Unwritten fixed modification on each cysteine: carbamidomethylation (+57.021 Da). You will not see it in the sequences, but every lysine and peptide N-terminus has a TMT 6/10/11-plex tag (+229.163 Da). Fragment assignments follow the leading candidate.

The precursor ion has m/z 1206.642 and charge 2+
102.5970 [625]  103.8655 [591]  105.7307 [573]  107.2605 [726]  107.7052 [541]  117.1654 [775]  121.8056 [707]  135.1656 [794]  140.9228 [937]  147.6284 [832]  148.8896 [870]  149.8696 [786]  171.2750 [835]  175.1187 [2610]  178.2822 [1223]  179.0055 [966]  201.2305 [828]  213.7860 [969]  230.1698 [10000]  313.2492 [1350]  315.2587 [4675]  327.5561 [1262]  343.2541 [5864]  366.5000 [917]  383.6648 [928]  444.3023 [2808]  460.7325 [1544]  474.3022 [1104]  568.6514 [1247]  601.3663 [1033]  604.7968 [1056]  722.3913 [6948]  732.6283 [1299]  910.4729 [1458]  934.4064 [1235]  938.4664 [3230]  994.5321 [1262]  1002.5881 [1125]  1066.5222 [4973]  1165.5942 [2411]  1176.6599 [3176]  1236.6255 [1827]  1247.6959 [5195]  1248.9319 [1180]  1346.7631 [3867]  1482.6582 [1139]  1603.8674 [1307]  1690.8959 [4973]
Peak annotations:
| m/z | ion |
|---|---|
| 175.1187 | y1 |
| 474.3022 | y4 |
| 1002.5881 | y10 |
| 1176.6599 | y12 |
| 1247.6959 | y13 |
| 1346.7631 | y14 |
| 1603.8674 | y16 |
| 1690.8959 | y17 |
| 343.2541 | b1 |
| 444.3023 | b2 |
| 722.3913 | b4 |
| 938.4664 | b6 |
| 1066.5222 | b7 |
| 1165.5942 | b8 |
| 1236.6255 | b9 |
| 315.2587 | a1 |
| 910.4729 | a6 |
| 230.1698 | intact tag |
Match: ITYDSEQVASSSSGALITVVR - secure, 99%
Chemical formula: C101[13C]4H175N26[15N]O37
Calculated monoisotopic mass: 2411.2747 Da
Backbone bonds with an ion: 11 of 20
Order not shown by the fragments: Y3-D4, S12-I17, T18-V20

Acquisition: Proteins were cut into peptides with trypsin. Instrument = Orbitrap Fusion Lumos.